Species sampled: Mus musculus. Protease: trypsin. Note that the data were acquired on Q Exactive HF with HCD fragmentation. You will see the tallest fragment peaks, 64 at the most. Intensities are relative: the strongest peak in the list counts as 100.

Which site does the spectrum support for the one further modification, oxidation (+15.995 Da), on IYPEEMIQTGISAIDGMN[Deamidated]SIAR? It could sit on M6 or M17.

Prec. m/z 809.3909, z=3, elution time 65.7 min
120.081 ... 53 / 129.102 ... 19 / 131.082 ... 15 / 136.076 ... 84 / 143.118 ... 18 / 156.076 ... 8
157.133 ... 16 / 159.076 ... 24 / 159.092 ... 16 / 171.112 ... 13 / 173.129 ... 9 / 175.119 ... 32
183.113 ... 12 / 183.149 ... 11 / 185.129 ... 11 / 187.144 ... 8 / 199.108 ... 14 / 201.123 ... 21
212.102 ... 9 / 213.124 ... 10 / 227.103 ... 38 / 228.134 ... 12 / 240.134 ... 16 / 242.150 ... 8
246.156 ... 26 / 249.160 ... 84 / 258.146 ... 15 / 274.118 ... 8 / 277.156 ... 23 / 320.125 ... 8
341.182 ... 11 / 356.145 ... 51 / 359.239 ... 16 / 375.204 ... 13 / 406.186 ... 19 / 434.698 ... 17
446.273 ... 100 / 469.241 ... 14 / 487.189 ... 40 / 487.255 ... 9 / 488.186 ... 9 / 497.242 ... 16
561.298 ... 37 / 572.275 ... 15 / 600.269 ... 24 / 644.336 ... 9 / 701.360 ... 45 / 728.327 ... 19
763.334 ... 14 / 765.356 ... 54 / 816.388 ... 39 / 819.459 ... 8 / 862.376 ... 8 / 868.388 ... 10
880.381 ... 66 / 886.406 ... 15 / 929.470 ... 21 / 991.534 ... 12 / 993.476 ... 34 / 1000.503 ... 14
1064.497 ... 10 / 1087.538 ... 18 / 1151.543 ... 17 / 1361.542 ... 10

The modification must be on M17, not on M6, to fit y7 at 765.356, y8 at 880.381 and y9 at 993.476. So it is M17: IYPEEMIQTGISAIDGM[Oxidation]N[Deamidated]SIAR.

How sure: 99%
Peak assignments: 131.082 [TG-CO internal], 136.076 [Imm-Y], 143.118 [GI-CO internal], 157.133 [AI-CO internal], 159.076 [TG internal], 171.112 [GI internal], 173.129 [IS-CO internal], 175.119 [y1], 183.113 [IS-H2O internal], 185.129 [AI internal], 199.108 [PE-CO internal], 201.123 [IS internal], 227.103 [PE internal], 240.134 [GIS-H2O internal], 242.150 [IQ internal], 246.156 [y2], 249.160 [a2], 258.146 [GIS internal], 277.156 [b2], 356.145 [PEE internal], 359.239 [y3], 446.273 [y4], 487.189 [PEEM internal], 497.242 [y9²⁺], 561.298 [y5], 600.269 [PEEMI internal], 644.336 [y6-CH4SO], 701.360 [y7-CH4SO], 728.327 [PEEMIQ internal], 763.334 [b6], 765.356 [y7], 816.388 [y8-CH4SO], 862.376 [y8-H2O], 880.381 [y8], 929.470 [y9-CH4SO], 993.476 [y9], 1000.503 [y10-CH4SO], 1064.497 [y10], 1087.538 [y11-CH4SO], 1151.543 [y11]